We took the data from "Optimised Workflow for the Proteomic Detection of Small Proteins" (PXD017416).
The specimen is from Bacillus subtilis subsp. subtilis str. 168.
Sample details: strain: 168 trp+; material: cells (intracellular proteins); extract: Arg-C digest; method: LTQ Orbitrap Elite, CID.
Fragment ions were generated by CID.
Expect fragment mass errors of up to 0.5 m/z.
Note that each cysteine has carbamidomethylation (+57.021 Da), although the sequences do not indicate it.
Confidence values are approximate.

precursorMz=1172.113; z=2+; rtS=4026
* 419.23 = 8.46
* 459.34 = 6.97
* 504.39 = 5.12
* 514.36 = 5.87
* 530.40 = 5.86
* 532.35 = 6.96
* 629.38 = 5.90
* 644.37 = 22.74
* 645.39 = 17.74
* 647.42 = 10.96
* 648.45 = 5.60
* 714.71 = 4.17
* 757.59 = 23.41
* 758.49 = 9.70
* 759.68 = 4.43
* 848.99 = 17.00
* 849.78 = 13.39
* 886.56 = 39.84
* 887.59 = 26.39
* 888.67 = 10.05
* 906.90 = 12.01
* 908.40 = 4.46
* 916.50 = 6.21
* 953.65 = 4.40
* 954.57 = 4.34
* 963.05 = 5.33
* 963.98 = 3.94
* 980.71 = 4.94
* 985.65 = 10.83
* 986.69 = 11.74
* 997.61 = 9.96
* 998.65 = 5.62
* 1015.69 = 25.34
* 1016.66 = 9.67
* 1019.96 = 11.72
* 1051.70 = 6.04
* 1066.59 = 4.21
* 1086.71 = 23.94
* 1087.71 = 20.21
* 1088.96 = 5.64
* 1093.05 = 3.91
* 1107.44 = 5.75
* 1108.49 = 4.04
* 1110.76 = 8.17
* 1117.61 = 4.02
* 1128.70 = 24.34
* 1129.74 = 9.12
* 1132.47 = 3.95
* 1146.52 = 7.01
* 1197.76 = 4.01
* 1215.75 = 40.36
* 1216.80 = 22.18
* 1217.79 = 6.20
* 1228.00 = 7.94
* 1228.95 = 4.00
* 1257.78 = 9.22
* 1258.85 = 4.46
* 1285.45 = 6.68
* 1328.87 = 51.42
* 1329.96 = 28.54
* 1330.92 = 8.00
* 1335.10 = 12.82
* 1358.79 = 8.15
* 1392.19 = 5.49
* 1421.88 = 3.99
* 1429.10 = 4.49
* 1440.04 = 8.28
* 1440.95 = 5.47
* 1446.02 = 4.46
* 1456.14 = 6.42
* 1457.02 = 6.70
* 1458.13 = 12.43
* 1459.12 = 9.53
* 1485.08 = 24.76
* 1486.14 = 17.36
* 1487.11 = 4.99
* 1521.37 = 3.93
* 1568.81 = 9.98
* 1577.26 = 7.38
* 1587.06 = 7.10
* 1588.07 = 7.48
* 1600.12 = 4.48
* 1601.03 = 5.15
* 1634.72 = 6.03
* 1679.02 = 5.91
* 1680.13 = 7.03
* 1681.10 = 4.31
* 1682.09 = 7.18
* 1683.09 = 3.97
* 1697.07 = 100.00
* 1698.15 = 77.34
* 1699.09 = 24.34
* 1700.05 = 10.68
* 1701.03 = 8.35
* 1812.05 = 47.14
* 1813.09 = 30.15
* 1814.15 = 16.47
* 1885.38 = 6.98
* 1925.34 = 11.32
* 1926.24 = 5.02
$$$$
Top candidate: GTFIIDPDGVIQ(+0.98)TVEINAGGIGR - confident
Chemical formula: C103H167N27O35
Calculated monoisotopic mass: 2342.2118 Da
Intensity explained: 70%
Cleavages seen: 16 of 22
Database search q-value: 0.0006
From protein: Alkyl hydroperoxide reductase C (ahpC, P80239)
Species: Bacillus subtilis
Order not fixed by the main ion series: G1-F3, G19-R23
Interpreted peaks: 419.23 is b4; 459.34 is y5; 504.39 is a5; 514.36 is b5-H2O; 530.40 is y6; 532.35 is b5; 629.38 is b6-H2O; 644.37 is y7; 647.42 is b6; 648.45 is b6 13C; 714.71 is y14²⁺; 757.59 is y8; 758.49 is y8 13C; 886.56 is y9; 887.59 is y9 13C; 906.90 is y18²⁺; 916.50 is b9; 985.65 is y10; 997.61 is b10-H2O; 1015.69 is b10; 1016.66 is b10 13C; 1019.96 is y20²⁺; 1086.71 is y11; 1087.71 is y11 13C; 1110.76 is b11-H2O; 1128.70 is b11; 1129.74 is b11 13C; 1197.76 is y12-H2O; 1215.75 is y12; 1216.80 is y12 13C; 1257.78 is b12; 1258.85 is b12 13C; 1328.87 is y13; 1329.96 is y13 13C; 1358.79 is b13; 1485.08 is y15; 1486.14 is y15 13C; 1587.06 is b15; 1588.07 is b15 13C; 1600.12 is y16; 1601.03 is y16 13C; 1679.02 is y17-H2O; 1682.09 is b16-H2O; 1697.07 is y17; 1698.15 is y17 13C; 1700.05 is b16; 1701.03 is b16 13C; 1812.05 is y18; 1813.09 is y18 13C